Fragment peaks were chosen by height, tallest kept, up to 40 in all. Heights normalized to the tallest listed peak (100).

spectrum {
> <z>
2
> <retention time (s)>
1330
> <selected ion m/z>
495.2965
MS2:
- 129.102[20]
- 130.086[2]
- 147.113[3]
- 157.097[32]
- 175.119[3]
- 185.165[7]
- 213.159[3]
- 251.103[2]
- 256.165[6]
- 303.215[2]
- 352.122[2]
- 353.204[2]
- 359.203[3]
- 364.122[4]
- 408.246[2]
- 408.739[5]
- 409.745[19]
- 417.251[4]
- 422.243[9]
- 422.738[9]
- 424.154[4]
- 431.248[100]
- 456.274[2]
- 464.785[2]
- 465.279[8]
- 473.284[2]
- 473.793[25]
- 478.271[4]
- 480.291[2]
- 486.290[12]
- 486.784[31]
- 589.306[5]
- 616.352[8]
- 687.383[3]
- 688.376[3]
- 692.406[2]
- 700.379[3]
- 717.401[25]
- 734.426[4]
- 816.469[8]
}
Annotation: 129.102: a1, 130.086: y1-17, 147.113: y1, 157.097: b1, 256.165: b2, 303.215: y2, 359.203: y6-17^2+, 408.246: y7-18^2+, 408.739: y7-17^2+, 417.251: y7^2+, 422.243: b7^2+, 486.290: precursor-18^2+, 486.784: precursor-17^2+, 616.352: y5-17, 687.383: b6, 717.401: y6-17, 734.426: y6, 816.469: y7-17
Best candidate: [Carbamyl]-LVTSSRRK
Assignment confidence: 0.90
Mods: carbamylation on the N-terminus; Chemical formula: C40H76N16O13; Calculated mass: 988.5778 Da; Precursor mass error: +0.7 ppm; Share of listed intensity explained: 46%; Bond coverage: 4 of 7; Source protein: 60S ribosomal protein L26 (LOC113505833, A0A7E5WUF4); Position in protein: 6-13; Order not shown by the fragments: T3-R6

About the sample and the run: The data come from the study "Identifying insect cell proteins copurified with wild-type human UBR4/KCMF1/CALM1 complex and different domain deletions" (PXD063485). The sample comes from Trichoplusia ni. Recorded for this sample: strain: High Five cells; material: purified recombinant human UBR4/KCMF1/CALM1 complex with copurified insect proteins; extract: HisTrap affinity and size-exclusion purification. enzyme=trypsin. MS instrument: Orbitrap Exploris 480 | fragmentation: HCD.